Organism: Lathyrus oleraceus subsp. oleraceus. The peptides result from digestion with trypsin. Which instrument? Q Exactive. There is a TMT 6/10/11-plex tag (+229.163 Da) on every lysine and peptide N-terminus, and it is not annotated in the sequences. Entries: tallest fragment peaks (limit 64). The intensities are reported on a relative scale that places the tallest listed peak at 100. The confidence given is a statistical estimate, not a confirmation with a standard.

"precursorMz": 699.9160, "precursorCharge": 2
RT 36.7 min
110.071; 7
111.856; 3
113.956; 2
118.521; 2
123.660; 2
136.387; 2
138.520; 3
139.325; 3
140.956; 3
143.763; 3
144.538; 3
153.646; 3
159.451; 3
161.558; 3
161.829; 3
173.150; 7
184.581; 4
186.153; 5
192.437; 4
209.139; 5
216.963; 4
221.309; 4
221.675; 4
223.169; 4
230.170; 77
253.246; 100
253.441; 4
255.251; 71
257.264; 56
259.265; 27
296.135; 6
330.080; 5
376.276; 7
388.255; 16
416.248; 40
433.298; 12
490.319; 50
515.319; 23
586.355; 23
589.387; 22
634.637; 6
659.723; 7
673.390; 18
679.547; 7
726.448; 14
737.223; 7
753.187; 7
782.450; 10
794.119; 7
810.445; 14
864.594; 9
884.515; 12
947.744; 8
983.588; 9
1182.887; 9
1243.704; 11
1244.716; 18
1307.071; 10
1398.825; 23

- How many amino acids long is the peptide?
  9 residues.

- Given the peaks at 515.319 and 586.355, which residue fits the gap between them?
  It works out to 71.036, which fits alanine (A) (residue mass 71.037).

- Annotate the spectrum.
  y1 +K at 376.276, y2 +G at 433.298, y3 +G at 490.319, y4 +V at 589.387, y5 +H at 726.448, y7 +AS at 884.515, y8 +V at 983.588, b1 +W at 416.248, b2 +V at 515.319, b3 +A at 586.355, b4 +S at 673.390, b5 +H at 810.445, a1 at 388.255, a5 at 782.450, prec at 1398.825, int. ASH at 296.135, immonium H at 110.071, intact tag at 230.170

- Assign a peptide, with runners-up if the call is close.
  WVASHVGGK
Confidence: 99%

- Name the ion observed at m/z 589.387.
  m/z: 589.387 | Ion: y4 | Description: the last 4 residues (VGGK), charge 1+

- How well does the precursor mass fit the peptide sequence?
  The deviation from the calculated m/z of 699.9165 is -0.8 ppm.

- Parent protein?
  Alpha/beta hydrolase fold-3 domain-containing protein (KIW84_073174, A0A9D4ZYL0, Pisum sativum), residues 181 to 189; it is shared, with other genes numbering 1.